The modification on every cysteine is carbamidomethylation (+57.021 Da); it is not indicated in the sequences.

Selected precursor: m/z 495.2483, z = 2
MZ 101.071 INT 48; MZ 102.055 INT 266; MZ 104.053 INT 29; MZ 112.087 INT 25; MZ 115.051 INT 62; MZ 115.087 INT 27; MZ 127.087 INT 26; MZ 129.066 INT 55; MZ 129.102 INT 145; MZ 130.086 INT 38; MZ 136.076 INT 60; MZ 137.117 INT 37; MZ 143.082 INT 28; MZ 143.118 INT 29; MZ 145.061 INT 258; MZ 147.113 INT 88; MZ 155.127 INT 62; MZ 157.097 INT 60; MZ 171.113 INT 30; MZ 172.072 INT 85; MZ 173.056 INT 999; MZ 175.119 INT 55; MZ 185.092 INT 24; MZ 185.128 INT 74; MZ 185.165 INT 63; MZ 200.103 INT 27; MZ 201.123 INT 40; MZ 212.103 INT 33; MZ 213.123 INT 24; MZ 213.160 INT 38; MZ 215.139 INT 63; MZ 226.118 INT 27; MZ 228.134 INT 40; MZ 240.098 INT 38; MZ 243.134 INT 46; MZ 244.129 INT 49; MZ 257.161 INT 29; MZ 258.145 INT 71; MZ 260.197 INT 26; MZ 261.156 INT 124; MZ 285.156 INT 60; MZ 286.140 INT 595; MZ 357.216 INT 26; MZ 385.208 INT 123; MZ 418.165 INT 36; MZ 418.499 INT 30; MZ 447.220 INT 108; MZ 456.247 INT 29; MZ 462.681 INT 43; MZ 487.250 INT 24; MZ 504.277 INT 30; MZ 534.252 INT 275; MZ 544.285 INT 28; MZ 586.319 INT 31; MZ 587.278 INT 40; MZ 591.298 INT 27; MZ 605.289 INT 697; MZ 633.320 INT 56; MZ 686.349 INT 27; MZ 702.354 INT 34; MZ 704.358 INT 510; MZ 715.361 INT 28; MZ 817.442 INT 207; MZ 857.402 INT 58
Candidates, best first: {"[+43.0058]-ELVASGENK": "99%"}
PTMs: carbamylation on the N-terminus
Share of listed intensity explained: 75%
Source protein: Glutaminase kidney isoform, mitochondrial (GLS, O94925)
Protein positions: 122-130
Stretches of unproven order: G6-E7
Peak identities: b1 173.056, y6 605.289, b2 286.140, y7 704.358, y5 534.252, imm. E 102.055, a1 145.061, y8 817.442, y1-H2O 129.102, y2 261.156, b3 385.208, y4 447.220, y1 147.113, a2 258.145, int(LV-CO) 185.165, y2-NH3 244.129, y6-H2O 587.278, y1-NH3 130.086, int(LV) 213.160, int(VA) 171.113, b4 456.247, int(VA-CO) 143.118, y7-H2O 686.349, a3 357.216

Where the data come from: The sample derives from Homo sapiens. Sample conditions: material: cells; strain: 143B.TK- and its rho0 derivative (mixed); method: SILAC labelling, Q Exactive; silac mix: rho0 cells versus parental 143B.TK- cells. Cleaved with trypsin. Fragmentation method: HCD.